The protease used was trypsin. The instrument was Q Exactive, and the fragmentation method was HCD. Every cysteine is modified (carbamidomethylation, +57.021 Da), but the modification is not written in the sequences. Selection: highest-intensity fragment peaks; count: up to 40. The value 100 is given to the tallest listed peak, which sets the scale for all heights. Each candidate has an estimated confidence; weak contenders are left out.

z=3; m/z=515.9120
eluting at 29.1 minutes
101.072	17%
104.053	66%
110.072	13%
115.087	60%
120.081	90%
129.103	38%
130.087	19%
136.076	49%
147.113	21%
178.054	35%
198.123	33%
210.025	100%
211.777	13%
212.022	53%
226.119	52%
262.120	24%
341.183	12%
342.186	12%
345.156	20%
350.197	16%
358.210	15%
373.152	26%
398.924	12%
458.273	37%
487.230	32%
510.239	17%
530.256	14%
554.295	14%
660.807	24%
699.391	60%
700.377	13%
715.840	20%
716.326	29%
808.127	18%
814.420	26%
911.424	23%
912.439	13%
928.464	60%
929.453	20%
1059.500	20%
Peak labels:
y1 +K	147.113
y3 +PN	358.210
y6 +GQR	699.391
y6^2	350.197
y7 +D	814.420
y8 +N	928.464
y9 +M	1059.500
y9^2	530.256
y12^2 +GGF	660.807
b2 +PQ	226.119
b5 +GGF	487.230
y1-H2O	129.103
y1-NH3	130.087
y3-NH3	341.183
y8-NH3	911.424
y13-H2O^2	715.840
y13-NH3^2	716.326
a2	198.123
parent-NH3^3	510.239
internal GGF	262.120
immonium Q	101.072
immonium M	104.053
immonium F	120.081
Hits:
#1 PQGGFMNDGQRPNK - 99%
Mods: none; Theoretical neutral mass: 1544.7154 Da; Explained intensity: 59%; Bonds covered: 7 of 13; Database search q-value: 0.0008; Precursor neutral mass: 1544.714 Da; Residues whose order the peaks leave open: P1-Q2, G3-F5, G9-R11, P12-N13